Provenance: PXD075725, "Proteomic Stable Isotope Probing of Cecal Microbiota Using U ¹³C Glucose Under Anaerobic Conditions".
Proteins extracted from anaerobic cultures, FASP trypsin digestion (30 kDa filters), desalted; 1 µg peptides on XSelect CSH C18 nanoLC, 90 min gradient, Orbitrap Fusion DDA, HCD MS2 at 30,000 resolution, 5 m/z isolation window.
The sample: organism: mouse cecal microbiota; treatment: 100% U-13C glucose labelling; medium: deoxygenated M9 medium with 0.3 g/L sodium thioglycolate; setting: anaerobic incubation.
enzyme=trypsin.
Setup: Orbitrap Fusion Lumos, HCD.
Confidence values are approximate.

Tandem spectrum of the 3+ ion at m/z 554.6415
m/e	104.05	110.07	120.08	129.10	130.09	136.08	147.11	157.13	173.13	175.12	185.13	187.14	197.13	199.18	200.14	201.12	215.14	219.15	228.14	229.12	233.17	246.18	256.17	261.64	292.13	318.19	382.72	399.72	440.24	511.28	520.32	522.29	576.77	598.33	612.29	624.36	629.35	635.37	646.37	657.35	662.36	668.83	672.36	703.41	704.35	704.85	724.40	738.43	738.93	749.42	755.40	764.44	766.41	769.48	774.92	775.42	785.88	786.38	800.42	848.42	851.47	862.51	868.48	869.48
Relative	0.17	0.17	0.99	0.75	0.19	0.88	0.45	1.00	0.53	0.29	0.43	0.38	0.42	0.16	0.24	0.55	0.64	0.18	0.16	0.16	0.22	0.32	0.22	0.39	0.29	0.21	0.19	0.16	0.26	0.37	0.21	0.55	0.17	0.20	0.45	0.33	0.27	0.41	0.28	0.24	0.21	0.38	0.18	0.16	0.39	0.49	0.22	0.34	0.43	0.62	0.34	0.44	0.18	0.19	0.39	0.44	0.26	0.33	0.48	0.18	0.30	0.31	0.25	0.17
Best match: ITDKDVQINIFEVK (0.99)
Modified residues: none
Molecular formula: C75H124N18O24
Explained intensity: 34%
Cleavages seen: 8 of 13
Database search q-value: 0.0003
Measured neutral mass: 1660.903 Da
Order not shown by the fragments: D3-V6, N9-I10, F11-E12
Annotated peaks: 120.08 F immonium, 129.10 y1-H2O, 130.09 y1-NH3, 147.11 y1, 187.14 a2, 197.13 b2-H2O, 215.14 b2, 246.18 y2, 522.29 y4, 672.36 b6, 724.40 y12^2, 749.42 y6, 766.41 y13-NH3^2, 774.92 y13^2, 775.42 y13^2 M+1, 800.42 b7, 862.51 y7